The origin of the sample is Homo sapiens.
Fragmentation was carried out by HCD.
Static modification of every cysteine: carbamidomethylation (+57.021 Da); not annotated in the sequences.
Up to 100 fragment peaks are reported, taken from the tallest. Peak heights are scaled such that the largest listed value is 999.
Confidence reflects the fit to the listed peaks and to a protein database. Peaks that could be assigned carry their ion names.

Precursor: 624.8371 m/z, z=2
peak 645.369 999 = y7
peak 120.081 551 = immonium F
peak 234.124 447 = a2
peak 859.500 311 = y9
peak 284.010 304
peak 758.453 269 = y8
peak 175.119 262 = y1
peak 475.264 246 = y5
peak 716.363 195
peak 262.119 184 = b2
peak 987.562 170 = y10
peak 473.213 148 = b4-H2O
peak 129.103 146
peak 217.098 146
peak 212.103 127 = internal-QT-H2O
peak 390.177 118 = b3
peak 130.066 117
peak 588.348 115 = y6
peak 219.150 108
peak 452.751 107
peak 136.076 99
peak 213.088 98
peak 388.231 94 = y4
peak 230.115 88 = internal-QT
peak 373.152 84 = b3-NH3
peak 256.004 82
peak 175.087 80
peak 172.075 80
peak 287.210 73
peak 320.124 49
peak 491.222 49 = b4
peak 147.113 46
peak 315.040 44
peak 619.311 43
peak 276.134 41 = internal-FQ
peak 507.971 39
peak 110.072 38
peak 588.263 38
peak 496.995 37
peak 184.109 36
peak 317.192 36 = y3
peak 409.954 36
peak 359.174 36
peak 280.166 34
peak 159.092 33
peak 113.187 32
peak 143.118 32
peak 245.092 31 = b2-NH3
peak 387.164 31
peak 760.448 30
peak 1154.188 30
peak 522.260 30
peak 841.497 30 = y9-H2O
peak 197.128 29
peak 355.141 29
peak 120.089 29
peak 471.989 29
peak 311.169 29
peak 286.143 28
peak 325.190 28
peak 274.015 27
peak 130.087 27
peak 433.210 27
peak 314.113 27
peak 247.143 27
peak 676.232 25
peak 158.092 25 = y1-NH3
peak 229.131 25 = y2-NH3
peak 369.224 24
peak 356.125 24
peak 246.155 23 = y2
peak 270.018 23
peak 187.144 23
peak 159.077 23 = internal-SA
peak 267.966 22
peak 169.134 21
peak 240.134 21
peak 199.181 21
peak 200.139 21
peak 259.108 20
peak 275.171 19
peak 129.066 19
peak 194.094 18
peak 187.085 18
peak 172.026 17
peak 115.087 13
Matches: {"NFQTIGLSAAAR": "almost certain"}
PTMs: none | Calculated monoisotopic mass: 1247.6622 Da | Intensity explained: 60% | Bond coverage: 10 of 11